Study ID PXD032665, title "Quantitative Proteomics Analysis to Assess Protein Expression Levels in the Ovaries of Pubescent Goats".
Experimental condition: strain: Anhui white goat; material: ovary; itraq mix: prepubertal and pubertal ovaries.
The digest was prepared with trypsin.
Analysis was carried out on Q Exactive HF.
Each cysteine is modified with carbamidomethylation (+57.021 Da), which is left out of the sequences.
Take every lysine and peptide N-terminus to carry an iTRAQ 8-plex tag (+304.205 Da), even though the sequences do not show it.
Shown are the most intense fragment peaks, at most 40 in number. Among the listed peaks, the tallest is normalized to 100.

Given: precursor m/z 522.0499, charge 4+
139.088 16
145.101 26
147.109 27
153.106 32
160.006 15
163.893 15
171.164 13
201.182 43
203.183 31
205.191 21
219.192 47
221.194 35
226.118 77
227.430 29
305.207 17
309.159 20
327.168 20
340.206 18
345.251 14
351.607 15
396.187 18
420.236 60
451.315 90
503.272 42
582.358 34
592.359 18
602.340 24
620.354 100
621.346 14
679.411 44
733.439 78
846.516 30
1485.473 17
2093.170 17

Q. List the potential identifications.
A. DTVLLPQTSFPMK
Reliability: 99%

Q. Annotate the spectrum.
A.
451.315	y1+
582.358	y2+
679.411	y3+
340.206	y3++
420.236	b1+
620.354	b3+
733.439	b4+
846.516	b5+
503.272	b2-H2O+
602.340	b3-H2O+
592.359	a3+
226.118	internal PQ
327.168	internal PQT

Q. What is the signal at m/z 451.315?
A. That peak, m/z 451.315, is y1+: the last residue (K), charge 1+.

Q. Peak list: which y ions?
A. y1, y2 and y3.